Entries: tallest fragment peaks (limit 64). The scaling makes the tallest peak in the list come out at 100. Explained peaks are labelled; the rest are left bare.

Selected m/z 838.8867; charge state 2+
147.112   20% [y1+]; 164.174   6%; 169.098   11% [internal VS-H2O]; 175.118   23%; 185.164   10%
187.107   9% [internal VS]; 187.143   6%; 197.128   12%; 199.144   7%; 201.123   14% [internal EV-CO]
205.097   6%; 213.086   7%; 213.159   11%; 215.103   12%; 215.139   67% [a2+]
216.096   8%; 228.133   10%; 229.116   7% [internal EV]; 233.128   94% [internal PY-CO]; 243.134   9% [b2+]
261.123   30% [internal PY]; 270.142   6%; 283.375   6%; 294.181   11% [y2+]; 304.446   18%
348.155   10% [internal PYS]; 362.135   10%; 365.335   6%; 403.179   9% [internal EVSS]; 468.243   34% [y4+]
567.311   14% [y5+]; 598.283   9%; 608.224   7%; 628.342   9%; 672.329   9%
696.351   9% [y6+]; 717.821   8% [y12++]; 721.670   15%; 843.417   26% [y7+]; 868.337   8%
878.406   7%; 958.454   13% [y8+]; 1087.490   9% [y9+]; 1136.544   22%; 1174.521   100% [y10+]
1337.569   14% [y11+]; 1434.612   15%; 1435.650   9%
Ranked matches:
- EIPYSEDFEVSSFK	0.99
Modified residues: none
Chemical formula: C77H109N15O27
Calculated monoisotopic mass: 1675.7617 Da
Precursor error: -1.7 ppm
Matched intensity: 66%
Cleavages seen: 11 of 13
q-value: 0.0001
From protein: Centrosome-associated protein 350 (CEP350, Q5VT06)
Location: 2372-2385
Taxon: Homo sapiens
Stretches of unproven order: E1-I2

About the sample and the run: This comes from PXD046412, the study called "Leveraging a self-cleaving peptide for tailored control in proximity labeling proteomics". Sample organism: Homo sapiens. Protein cleavage by trypsin. Run on Q Exactive HF. Charge deconvolution was applied to those fragments whose charge was readable.